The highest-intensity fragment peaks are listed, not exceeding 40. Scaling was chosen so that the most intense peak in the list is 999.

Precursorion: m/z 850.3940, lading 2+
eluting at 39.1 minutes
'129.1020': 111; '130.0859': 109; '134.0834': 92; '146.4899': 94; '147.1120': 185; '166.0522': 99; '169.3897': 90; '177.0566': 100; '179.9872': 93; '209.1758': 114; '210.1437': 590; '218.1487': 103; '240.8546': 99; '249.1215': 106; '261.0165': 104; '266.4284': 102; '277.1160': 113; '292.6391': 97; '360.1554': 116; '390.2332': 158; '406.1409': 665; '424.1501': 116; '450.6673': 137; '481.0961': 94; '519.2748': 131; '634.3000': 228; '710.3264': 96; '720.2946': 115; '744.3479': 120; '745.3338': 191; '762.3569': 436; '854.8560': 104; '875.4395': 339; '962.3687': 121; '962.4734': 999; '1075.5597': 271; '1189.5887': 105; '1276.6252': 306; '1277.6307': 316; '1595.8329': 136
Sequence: EFM(ox)SNLSIQDEATAK - near certain
PTMs: oxidation on M3; Elemental formula: C71H114N18O28S; Precursor mass error: -2.1 ppm; Share of listed intensity explained: 69%; Neutral mass: 1698.773 Da
Fragment ions: 129.10 = y1-H2O, 130.09 = y1-NH3, 147.11 = y1, 218.15 = y2, 249.12 = a2, 277.12 = b2, 360.16 = b3-CH4SO, 390.23 = y4, 406.14 = b3-H2O, 424.15 = b3, 519.27 = y5, 634.30 = y6, 720.29 = b6-H2O, 744.35 = y7-H2O, 745.33 = y7-NH3, 762.36 = y7, 875.44 = y8, 962.47 = y9, 1075.56 = y10, 1189.59 = y11, 1276.63 = y12, 1277.63 = y12 13C

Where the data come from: This one is from Actinia fragacea. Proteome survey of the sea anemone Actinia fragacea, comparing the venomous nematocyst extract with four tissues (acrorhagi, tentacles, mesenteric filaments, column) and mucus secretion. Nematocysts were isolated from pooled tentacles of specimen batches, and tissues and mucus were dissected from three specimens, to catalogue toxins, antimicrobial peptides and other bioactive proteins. Sample conditions: extract: SDT buffer protein extract, trypsin digest. enzyme=trypsin. What were the spectra measured on? Q Exactive HF.